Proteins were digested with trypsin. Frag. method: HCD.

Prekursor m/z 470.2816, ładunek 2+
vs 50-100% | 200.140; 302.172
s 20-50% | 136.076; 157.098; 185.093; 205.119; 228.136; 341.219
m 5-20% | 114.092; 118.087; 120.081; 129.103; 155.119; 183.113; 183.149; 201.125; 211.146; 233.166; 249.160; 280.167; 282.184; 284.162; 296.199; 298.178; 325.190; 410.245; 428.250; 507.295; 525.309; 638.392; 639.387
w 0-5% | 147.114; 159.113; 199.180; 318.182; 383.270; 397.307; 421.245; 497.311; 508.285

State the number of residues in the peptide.
Its length is 9 residues.

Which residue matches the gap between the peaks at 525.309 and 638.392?
The observed gap, 113.083, agrees with the residue mass of leucine or isoleucine (L/I), 113.084.

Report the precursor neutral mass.
938.549 Da, the result of (m/z minus 1.00728) times 2.

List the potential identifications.
STLIPPPSK, 98%

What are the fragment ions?
147.11: y1 | 428.25: y4 | 525.31: y5 | 638.39: y6 | 302.17: b3 | 129.10: y1-H2O | 410.25: y4-H2O | 507.30: y5-H2O | 508.29: y5-NH3 | 284.16: b3-H2O

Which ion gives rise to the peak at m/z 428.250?
m/z 428.250 is assigned as y4, that is, the last 4 residues (PPSK), charge 1+.

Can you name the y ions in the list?
y1, y4, y5 and y6.

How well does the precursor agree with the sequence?
A theoretical m/z of 470.2791 puts the error at +5.3 ppm.